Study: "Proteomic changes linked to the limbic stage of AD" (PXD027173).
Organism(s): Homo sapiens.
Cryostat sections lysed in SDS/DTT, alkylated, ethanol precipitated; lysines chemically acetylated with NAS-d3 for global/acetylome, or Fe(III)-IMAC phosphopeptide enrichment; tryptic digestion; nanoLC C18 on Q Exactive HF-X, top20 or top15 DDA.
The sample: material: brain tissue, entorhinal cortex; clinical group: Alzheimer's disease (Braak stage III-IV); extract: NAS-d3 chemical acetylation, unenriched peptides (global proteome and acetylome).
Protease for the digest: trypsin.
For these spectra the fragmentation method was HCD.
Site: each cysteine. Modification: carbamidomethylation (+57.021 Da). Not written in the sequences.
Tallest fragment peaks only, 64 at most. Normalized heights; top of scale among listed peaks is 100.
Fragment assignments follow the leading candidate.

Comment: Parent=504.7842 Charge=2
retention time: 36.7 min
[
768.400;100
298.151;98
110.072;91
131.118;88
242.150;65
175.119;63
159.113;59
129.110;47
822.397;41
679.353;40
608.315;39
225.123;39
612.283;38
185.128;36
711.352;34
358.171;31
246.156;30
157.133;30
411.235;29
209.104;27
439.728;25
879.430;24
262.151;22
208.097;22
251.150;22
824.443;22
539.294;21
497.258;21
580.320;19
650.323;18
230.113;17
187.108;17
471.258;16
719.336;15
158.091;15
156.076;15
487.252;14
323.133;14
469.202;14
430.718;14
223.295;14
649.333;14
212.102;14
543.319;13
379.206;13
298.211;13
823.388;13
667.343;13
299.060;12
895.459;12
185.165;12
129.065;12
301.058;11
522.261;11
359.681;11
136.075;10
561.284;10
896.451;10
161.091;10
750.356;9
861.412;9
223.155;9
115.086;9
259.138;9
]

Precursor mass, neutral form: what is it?
1007.554 Da, calculated as (m/z − 1.00728) × 2.

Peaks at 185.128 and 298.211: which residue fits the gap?
Subtraction gives 113.083, which matches the residue mass of leucine or isoleucine (L/I) (113.084).

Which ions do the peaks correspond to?
110.072  imm(H)
157.133  a2
158.091  y1-NH3
175.119  y1
185.128  b2
298.211  b3
439.728  y8-NH3²⁺
497.258  y4
612.283  y5
711.352  y6
824.443  y7

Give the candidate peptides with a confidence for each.
IALVDQHGR, firm, 99%

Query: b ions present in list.
b2 and b3.